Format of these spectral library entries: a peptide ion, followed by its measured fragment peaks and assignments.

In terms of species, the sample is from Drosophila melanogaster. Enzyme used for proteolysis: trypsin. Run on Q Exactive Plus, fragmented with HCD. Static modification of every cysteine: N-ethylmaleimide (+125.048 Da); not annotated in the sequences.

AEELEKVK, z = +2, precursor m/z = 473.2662
70.066/23.0;
70.944/5.7;
72.082/16.7 (immonium V);
74.061/7.9;
84.045/11.9 (immonium E-H2O);
84.081/43.1 (immonium K-NH3);
86.097/46.2 (immonium L/I);
88.040/6.6;
97.171/14.9;
101.071/11.5;
102.055/32.5 (immonium E);
110.072/12.9;
112.087/9.0;
115.087/5.3;
116.071/21.4;
120.081/18.4;
129.066/7.4;
129.102/100.0 (y1-H2O);
130.087/22.6 (y1-NH3);
136.076/6.3;
143.082/16.4;
147.113/39.6 (y1);
155.081/7.1;
161.092/18.7;
171.077/12.0;
173.092/56.3 (a2);
175.119/21.8;
189.087/18.0;
201.087/55.7 (b2);
201.123/30.0;
214.118/5.7;
226.118/5.4;
228.134/10.1;
234.145/10.5;
240.134/10.3;
246.182/10.4 (y2);
260.197/7.8;
330.129/12.9 (b3);
358.681/6.2;
364.221/17.9 (y6-H2O(2+));
374.276/11.0 (y3);
414.723/12.1;
428.742/15.6 (y7-H2O(2+));
437.747/8.1 (y7(2+));
440.739/6.5;
443.732/5.5;
444.231/6.0;
452.596/5.3;
454.304/5.6;
456.247/6.6;
464.223/5.8;
464.259/8.1 (precursor-H2O(2+));
503.316/9.2 (y4);
549.259/10.9;
604.776/10.7;
605.276/14.0;
613.781/5.6;
614.283/6.9;
616.402/19.2 (y5);
651.347/7.3;
727.434/8.1 (y6-H2O);
744.614/5.8;
745.446/43.8 (y6);
753.340/8.4
How sure: 0.99

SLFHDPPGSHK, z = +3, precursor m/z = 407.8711
86.097/100.0 (immonium L/I);
87.056/10.6;
88.040/5.1 (immonium D);
97.169/9.6;
100.076/5.2;
102.056/7.5;
110.072/41.6 (immonium H);
112.088/8.1;
120.081/25.8 (immonium F);
128.107/8.5;
129.102/49.5 (y1-H2O);
130.087/19.5 (y1-NH3);
136.076/20.9;
141.102/7.2;
147.113/42.1 (y1);
155.118/7.7;
157.134/6.5;
158.093/5.3;
169.098/9.5;
173.129/65.2 (a2);
175.119/32.7;
187.108/7.2;
199.181/5.3;
201.124/11.6 (b2);
215.103/10.1;
233.165/18.9 (internal-LF-CO);
253.094/11.8 (internal-HD);
257.140/5.7 (internal-FH-CO);
261.127/5.2;
261.160/14.3 (internal-LF);
268.109/6.7;
279.160/5.0;
285.134/16.5 (internal-FH);
287.171/5.1;
288.204/7.0;
294.183/6.7;
299.688/8.3;
303.178/7.8;
311.669/18.2 (y6(2+));
350.189/4.9;
383.886/8.4;
387.247/13.2;
398.241/26.5;
398.719/5.0;
400.162/19.4 (internal-FHD);
428.227/8.6 (y4);
437.714/5.5 (y8(2+));
462.573/5.1;
494.238/5.3;
511.248/10.2 (y9(2+));
525.279/14.0 (y5);
526.798/12.4;
537.787/4.9;
550.268/7.9;
551.269/9.7;
552.273/10.6;
573.338/12.3;
598.269/10.1;
600.278/13.8 (b5);
622.333/26.8 (y6);
658.391/8.0;
699.333/4.7;
713.289/14.8;
737.360/5.6 (y7)
How sure: 0.99

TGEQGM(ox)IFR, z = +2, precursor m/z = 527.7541
74.061/16.8 (a1);
84.045/12.6 (immonium E-H2O);
84.081/19.0;
86.097/47.3 (immonium L/I);
97.169/3.4;
101.071/8.5 (immonium Q);
102.055/18.4 (immonium E);
110.072/6.8;
113.071/3.7;
115.087/3.4;
120.081/4.3 (immonium F);
129.102/100.0;
130.087/5.5;
131.082/16.0 (a2);
136.076/42.9;
141.066/3.4 (b2-H2O);
143.082/3.6;
147.113/8.4;
159.077/32.6 (b2);
173.129/5.1;
175.119/16.9 (y1);
187.072/7.2;
201.124/4.4;
215.139/4.4;
230.151/3.9;
243.134/5.9;
249.160/11.3;
254.150/7.7;
262.151/27.1;
270.110/3.7 (b3-H2O);
288.119/11.3 (b3);
305.146/3.5;
322.188/12.3 (y2);
341.183/4.3;
357.219/7.0;
375.193/5.4;
377.179/5.4;
384.199/3.4 (y6(2+));
390.210/8.5;
399.203/3.3;
431.202/4.2;
435.271/5.4 (y3);
439.717/4.0 (y7-H2O(2+));
503.294/8.4;
518.307/3.7 (y4-CH4SO);
518.747/4.8 (precursor-H2O(2+));
540.242/7.9;
575.331/9.4 (y5-CH4SO);
616.377/5.7;
633.783/4.4;
639.329/24.5 (y5);
642.295/9.1;
654.313/14.9;
698.840/5.3;
703.309/4.4;
703.389/9.8 (y6-CH4SO);
713.431/56.9;
750.364/3.4 (y6-NH3);
765.350/3.6;
767.388/15.8 (y6);
783.355/11.9;
812.413/6.5;
889.458/3.8 (y8-CH4SO);
896.436/10.6 (y7)
How sure: 0.99

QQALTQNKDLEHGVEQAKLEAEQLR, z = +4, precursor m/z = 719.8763
215.139/3.0 (internal-LT);
224.088/2.9;
239.114/2.6 (b2-H2O);
240.098/8.5 (b2-NH3);
257.124/4.0 (b2);
311.135/8.0 (b3-NH3);
350.218/6.7;
415.145/3.0;
416.262/3.7 (y3);
536.622/3.7 (y14(3+));
545.304/3.5 (y4);
582.330/3.0;
605.323/2.6;
614.330/20.8;
616.340/7.9 (y5);
617.332/5.1 (y16(3+));
655.889/3.7;
668.010/2.4;
688.407/8.2;
701.863/2.7;
705.705/5.4;
708.320/2.8;
710.885/3.4;
711.118/12.7;
711.358/14.3;
711.407/4.0;
715.375/48.8 (precursor-H2O(4+));
715.623/91.6 (precursor-NH3(4+));
715.873/100.0 (precursor-NH3(4+) 13C);
735.899/8.1 (y13(2+));
736.400/8.5 (y13(2+) 13C);
743.441/2.4;
745.385/11.5 (y6);
773.397/4.2;
801.411/3.0;
804.431/5.9 (y14(2+));
812.754/13.0 (y21(3+));
822.419/3.2;
850.449/6.1 (y22(3+));
858.468/12.1 (y7);
865.450/3.2;
868.951/3.6 (y15(2+));
874.127/11.7 (y23(3+));
901.937/2.6 (b16-NH3(2+));
908.450/3.5;
909.452/6.3;
910.451/7.4 (b16(2+));
925.490/3.0 (y16(2+));
936.965/3.1 (b17-H2O(2+));
937.462/6.6 (b17-NH3(2+));
938.508/5.6;
939.493/4.3;
945.974/2.5 (b17(2+));
946.475/3.1 (b17(2+) 13C);
971.475/4.8;
971.979/7.8;
983.006/5.0 (y17(2+));
1001.503/3.0 (b18-NH3(2+));
1003.555/3.7;
1010.490/2.6 (b9-NH3);
1026.596/2.4;
1040.590/3.4;
1090.590/7.6;
1152.600/2.7
How sure: 0.99